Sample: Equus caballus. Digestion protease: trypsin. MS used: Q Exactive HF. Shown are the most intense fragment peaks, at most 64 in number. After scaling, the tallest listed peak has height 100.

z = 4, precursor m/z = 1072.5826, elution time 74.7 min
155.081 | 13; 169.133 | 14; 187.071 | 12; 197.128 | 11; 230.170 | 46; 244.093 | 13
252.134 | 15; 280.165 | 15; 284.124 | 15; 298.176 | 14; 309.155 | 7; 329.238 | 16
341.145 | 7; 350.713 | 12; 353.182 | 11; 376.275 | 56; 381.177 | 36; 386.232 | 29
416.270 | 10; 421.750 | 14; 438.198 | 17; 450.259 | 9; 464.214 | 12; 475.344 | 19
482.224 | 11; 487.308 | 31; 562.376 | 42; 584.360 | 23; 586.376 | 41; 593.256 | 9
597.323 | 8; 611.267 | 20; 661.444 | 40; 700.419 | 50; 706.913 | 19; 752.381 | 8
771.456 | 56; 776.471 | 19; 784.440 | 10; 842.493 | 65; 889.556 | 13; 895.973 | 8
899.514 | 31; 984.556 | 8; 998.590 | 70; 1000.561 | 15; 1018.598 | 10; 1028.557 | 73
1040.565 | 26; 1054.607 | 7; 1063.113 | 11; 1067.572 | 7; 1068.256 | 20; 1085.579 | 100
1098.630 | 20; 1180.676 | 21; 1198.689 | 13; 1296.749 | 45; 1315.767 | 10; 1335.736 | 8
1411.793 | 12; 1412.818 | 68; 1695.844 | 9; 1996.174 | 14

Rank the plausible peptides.
(+229.16)-VSAVNAAGEGPPGETEPVTVAEPK(+229.16)EPPTVELDVSVK(+229.16)
Certainty: 99%
Other candidates: none

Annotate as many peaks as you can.
155.08: int(GP), 169.13: int(PV-CO), 187.07: int(GE), 197.13: int(PV), 230.17: tag ion, 244.09: int(GEG), 252.13: int(GPP), 280.17: int(PVT-H2O), 284.12: int(EGP), 298.18: int(PVT), 309.16: int(GPPG), 329.24: b1, 341.15: int(GEGP), 376.28: y1, 381.18: int(EGPP), 416.27: b2, 475.34: y2, 482.22: int(PPGET), 487.31: b3, 562.38: y3, 584.36: int(EPK(+229.16)), 586.38: b4, 597.32: int(PVTVAE), 611.27: int(PPGETE), 661.44: y4, 700.42: b5, 706.91: y11++, 771.46: b6, 776.47: y5, 842.49: b7, 889.56: y6, 899.51: b8, 998.59: y14++, 1000.56: a9, 1018.60: y7, 1028.56: b9, 1054.61: y15-NH3++, 1063.11: y15++, 1067.57: b10-H2O, 1068.26: y26+++, 1085.58: b10, 1098.63: y16++, 1198.69: y18++, 1296.75: y20++, 1315.77: y10, 1411.79: y22++, 1412.82: y11, 1695.84: b16, 1996.17: y14

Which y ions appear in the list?
y1, y2, y3, y4, y5, y6, y7, y10, y11, y14, y15, y16, y18, y20, y22 and y26.